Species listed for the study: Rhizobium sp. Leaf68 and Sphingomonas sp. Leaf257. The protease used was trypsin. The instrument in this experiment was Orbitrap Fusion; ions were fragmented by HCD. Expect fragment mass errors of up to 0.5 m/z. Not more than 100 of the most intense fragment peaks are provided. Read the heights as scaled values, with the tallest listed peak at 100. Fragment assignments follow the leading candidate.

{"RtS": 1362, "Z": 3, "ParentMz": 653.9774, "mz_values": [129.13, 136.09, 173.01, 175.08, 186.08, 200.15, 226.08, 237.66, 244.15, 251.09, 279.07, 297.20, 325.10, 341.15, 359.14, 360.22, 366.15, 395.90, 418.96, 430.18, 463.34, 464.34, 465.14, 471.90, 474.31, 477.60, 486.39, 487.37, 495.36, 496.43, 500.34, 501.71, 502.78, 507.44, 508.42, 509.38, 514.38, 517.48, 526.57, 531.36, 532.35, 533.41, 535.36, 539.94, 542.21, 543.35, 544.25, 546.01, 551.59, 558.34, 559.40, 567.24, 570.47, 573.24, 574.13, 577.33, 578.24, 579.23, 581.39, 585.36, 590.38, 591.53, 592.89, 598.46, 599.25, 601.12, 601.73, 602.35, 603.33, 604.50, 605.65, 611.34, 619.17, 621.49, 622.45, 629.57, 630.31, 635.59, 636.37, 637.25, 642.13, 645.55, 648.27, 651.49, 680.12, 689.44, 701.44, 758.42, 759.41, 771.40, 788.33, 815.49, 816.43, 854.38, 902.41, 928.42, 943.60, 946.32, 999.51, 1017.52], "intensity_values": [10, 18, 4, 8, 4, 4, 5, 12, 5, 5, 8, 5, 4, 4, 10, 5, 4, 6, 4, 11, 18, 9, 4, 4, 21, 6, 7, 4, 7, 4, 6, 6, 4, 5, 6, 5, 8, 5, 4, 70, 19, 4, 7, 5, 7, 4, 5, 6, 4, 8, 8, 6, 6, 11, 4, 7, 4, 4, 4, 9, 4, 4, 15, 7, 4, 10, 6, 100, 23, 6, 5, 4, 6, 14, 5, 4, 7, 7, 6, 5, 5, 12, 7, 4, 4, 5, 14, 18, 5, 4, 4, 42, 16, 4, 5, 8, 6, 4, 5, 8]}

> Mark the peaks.
175.08  y1 +R
474.31  y4 +PTT
237.66  y4 2+
531.36  y5 +G
602.35  y6 +A
701.44  y7 +V
758.42  y8 +G
815.49  y9 +G
943.60  y10 +Q
558.34  y12 2+ +TA
279.07  b2 +YD
366.15  b3 +S
788.33  b7
1017.52  b10 +GTA
573.24  b11 2+ +Q
630.31  b13 2+ +GG
585.36  y6-NH3
463.34  y10-H2O 2+
928.42  b9-H2O
592.89  b12-H2O 2+
621.49  b13-H2O 2+
136.09  Imm-Y
532.35  y5 iso1
603.33  y6 iso1
759.41  y8 iso1
816.43  y9 iso1

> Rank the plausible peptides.
YDSVHGEGTAQGGVAGPTTR
Probability: 0.99
Close rivals: none found

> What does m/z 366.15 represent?
m/z 366.15 is due to b3, that is, the first 3 residues (YDS), charge 1+.

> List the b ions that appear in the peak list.
b2, b3, b7, b10, b11 and b13.